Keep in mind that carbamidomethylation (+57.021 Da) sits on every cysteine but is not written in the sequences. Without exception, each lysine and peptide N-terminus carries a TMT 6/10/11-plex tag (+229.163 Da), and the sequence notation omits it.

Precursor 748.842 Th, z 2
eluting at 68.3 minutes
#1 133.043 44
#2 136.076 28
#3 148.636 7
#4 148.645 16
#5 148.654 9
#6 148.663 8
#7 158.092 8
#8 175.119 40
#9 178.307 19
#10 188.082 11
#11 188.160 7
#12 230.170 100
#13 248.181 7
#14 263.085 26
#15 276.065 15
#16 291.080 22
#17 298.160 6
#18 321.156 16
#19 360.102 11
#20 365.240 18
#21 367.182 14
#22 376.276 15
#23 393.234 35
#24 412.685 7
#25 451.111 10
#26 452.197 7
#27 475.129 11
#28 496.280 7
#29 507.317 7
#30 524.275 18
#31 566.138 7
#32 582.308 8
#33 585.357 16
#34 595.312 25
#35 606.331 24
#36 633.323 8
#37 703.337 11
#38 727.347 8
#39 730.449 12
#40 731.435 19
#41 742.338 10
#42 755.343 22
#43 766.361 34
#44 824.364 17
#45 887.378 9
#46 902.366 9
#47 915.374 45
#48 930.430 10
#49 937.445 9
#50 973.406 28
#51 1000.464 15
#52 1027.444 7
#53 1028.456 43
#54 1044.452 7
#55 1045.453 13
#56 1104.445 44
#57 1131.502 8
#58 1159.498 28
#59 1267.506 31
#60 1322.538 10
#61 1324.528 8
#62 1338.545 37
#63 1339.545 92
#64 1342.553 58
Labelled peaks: 175.119 -> y1; 582.308 -> y4; 742.338 -> y5; 902.366 -> y6; 973.406 -> y7; 1104.445 -> y8; 393.234 -> b1; 524.275 -> b2; 595.312 -> b3; 755.343 -> b4; 915.374 -> b5; 1028.456 -> b6; 1159.498 -> b7; 158.092 -> y1-NH3; 321.156 -> y2-NH3; 452.197 -> y3-NH3; 365.240 -> a1; 496.280 -> a2; 727.347 -> a4; 887.378 -> a5; 1000.464 -> a6; 1131.502 -> a7; 133.043 -> imm C(cam); 136.076 -> imm Y; 230.170 -> cleaved tag
Sequences that fit:
1. YMACCLMYR (confidence 99%)
Molecular formula: C61[13C]4H102N15[15N]O16S4 | Bonds covered: 8 of 8 | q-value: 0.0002

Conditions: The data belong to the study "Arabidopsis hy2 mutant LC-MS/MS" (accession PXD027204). The sample analysed here came from Arabidopsis thaliana. The sample: strain: Col-4; material: seedlings; genotype: wild type; medium: half-strength Murashige and Skoog, 1% sucrose, agar; fraction: 5. Digest: trypsin. Spectra were recorded on Orbitrap Fusion Lumos using HCD fragmentation.